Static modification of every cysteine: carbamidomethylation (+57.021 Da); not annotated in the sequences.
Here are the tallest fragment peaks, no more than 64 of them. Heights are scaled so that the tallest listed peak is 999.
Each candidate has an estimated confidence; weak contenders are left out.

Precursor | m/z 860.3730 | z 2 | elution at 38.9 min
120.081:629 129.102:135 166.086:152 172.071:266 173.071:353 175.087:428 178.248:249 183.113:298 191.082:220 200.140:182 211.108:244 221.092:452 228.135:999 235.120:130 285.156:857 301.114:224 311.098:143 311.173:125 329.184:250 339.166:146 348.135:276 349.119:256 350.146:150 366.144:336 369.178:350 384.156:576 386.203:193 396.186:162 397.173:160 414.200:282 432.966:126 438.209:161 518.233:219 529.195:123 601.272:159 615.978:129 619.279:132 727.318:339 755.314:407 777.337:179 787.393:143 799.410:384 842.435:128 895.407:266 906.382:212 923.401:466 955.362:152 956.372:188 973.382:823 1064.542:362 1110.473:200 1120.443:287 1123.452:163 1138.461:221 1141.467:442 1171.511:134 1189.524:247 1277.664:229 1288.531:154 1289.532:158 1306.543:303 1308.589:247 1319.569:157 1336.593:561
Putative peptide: LNGEPAPHDNSGFW[Dioxidation]F
Reliability: 90%
Mods: dioxidation on W14
Precursor mass error: -0.6 ppm
Share of listed intensity explained: 43%
Cleavages seen: 7 of 14
Observed mass: 1718.731 Da
Assignments:
m/z 166.086: y1
m/z 384.156: y2
m/z 1138.461: y9
m/z 1306.543: y11
m/z 228.135: b2
m/z 285.156: b3
m/z 414.200: b4
m/z 1189.524: b12
m/z 1336.593: b13
m/z 366.144: y2-H2O
m/z 1120.443: y9-H2O
m/z 1288.531: y11-H2O
m/z 1289.532: y11-NH3
m/z 211.108: b2-NH3
m/z 396.186: b4-H2O
m/z 397.173: b4-NH3
m/z 1171.511: b12-H2O
m/z 1319.569: b13-NH3
m/z 200.140: a2
m/z 386.203: a4
m/z 301.114: internal NGE
m/z 350.146: internal PHD
m/z 518.233: internal PAPHD
m/z 120.081: imm(F)

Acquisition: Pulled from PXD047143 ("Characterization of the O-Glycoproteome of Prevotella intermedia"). The sample derives from Prevotella intermedia ATCC 25611 = DSM 20706. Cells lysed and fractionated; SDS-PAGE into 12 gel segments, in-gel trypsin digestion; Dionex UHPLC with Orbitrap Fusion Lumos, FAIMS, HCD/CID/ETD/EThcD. Sample details: strain: ATCC 25611. Proteolysis was carried out with trypsin. What were the spectra measured on? Orbitrap Fusion Lumos.